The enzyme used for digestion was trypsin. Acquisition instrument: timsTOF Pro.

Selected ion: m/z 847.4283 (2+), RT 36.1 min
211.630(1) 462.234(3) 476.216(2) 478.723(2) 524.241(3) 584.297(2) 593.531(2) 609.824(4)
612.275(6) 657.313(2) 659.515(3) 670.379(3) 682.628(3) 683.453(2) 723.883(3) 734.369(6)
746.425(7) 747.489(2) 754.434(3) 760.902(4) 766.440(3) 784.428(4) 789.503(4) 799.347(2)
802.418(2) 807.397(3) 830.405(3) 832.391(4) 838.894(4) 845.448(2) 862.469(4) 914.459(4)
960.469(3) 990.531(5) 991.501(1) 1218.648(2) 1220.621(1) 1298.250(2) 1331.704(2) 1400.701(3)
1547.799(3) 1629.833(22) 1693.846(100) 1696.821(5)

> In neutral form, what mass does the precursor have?
Multiplying (m/z − 1.00728) by 2 gives a neutral mass of 1692.842 Da.

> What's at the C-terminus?
It is lysine (K).

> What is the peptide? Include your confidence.
M(+15.99)TNLDLQKPLETM(+15.99)K
Conf.: almost certain, 99%

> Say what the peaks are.
ion	m/z
parent	1693.846
y6	734.369
y8	990.531
y7	862.469
y10(2+)	609.824
b7	832.391
b12	1400.701
y6-64	670.379
b8	960.469
y4	524.241
b4	476.216
y7-17	845.448
y10	1218.648
y11	1331.704

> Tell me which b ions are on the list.
b4, b7, b8 and b12.

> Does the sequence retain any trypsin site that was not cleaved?
No site was missed.